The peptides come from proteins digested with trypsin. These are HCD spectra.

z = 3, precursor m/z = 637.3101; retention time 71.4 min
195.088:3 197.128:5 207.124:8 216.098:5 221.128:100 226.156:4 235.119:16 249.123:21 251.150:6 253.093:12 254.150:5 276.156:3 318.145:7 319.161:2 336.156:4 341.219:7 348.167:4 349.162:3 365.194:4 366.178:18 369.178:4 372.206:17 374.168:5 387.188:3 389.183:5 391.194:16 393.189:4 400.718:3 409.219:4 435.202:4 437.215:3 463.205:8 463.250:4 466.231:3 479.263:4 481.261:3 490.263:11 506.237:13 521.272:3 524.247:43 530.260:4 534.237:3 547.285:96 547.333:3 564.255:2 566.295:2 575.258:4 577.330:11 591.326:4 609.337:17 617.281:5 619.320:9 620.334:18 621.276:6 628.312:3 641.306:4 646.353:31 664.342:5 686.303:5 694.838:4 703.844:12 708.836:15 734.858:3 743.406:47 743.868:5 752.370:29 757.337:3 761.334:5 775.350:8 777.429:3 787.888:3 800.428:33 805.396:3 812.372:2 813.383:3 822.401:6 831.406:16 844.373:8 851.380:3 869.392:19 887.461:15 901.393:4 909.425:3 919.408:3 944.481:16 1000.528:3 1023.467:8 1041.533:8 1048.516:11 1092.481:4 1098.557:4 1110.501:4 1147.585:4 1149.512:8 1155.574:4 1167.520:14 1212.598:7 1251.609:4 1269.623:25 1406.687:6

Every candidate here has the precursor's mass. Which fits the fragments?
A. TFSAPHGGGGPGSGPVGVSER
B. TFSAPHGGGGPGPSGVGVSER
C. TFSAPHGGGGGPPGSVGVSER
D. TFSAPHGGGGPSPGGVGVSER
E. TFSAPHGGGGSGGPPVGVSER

A, peptide TFSAPHGGGGPGSGPVGVSER. b and y ions that find a matching peak: 30 for A, 24 for B, 23 for C, 22 for D and 24 for E.

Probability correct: 99%
Fragment annotation: a2 (221.128); y5 (547.285); y7 (743.406); y8 (800.428); y6 (646.353); y17^2 (752.370); y15 (1269.623); b2 (249.123); b10 (869.392); y7^2 (372.206); internal-PH (235.119); y3 (391.194); y19^2 (831.406); y10 (944.481); y9 (887.461); b14 (1167.520); y16^2 (703.844); y4 (490.263); y11 (1041.533); b14-H2O (1149.512); internal-PHGGGG (463.205); internal-PH-CO (207.124); b12 (1023.467); b3-H2O (318.145); y14 (1212.598); y16 (1406.687); y19-H2O^2 (822.401); internal-GPV (254.150); y3-NH3 (374.168); internal-PV (197.128); b4-H2O (389.183); y12 (1098.557); b13 (1110.501); internal-SAPH (393.189); b10^2 (435.202); y15-H2O (1251.609); y5-NH3 (530.260); b13-H2O (1092.481); y16-H2O^2 (694.838); b14-H2O^2 (575.258); y13 (1155.574); b3 (336.156); b6 (641.306); b10-H2O (851.380); internal-HG (195.088); y11^2 (521.272); y8^2 (400.718); y18^2 (787.888); internal-PHGG (349.162); b9 (812.372)